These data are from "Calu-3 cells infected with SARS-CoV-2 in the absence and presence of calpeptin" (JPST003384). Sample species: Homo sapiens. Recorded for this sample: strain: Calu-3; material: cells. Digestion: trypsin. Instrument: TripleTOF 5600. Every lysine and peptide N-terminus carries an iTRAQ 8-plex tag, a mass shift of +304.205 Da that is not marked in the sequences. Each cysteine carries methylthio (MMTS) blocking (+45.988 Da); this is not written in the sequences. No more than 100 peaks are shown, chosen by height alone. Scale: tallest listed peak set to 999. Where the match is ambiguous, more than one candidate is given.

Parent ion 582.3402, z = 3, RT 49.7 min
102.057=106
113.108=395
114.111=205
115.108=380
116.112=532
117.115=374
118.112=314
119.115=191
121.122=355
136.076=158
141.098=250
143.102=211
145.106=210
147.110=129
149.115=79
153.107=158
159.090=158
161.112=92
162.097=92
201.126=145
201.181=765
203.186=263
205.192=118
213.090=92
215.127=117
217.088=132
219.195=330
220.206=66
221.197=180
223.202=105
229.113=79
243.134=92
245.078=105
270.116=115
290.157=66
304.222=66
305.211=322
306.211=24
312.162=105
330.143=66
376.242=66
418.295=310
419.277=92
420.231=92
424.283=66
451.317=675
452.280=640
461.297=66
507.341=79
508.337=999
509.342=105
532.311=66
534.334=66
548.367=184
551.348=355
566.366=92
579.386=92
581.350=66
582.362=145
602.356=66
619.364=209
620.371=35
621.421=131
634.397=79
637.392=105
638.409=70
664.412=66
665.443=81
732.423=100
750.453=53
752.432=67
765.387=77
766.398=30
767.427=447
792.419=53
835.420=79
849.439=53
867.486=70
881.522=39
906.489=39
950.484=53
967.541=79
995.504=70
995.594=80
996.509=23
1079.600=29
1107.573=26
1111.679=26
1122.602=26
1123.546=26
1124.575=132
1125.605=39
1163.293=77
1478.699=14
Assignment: FVTDIDELGK - 90%
Molecular formula: C65[13C]14H129N17[15N]2O24 | Monoisotopic mass: 1743.9868 Da | Mass error: +6.8 ppm | Matched intensity: 45% | Backbone bonds with an ion: 6 of 9 | Source protein: Cyclin-dependent kinase 6 (CDK6, Q00534) | Taxon: Homo sapiens | Stretches of unproven order: T3-D4, I5-E7
Annotation: 113.108 (tag reporter), 114.111 (tag reporter), 115.108 (tag reporter), 116.112 (tag reporter), 117.115 (tag reporter), 118.112 (tag reporter), 119.115 (tag reporter), 121.122 (tag reporter), 305.211 (whole tag), 424.283 (a1), 451.317 (y1), 452.280 (b1), 508.337 (y2), 509.342 (y2 isotope), 551.348 (b2), 621.421 (y3), 767.427 (b4), 1124.575 (b7)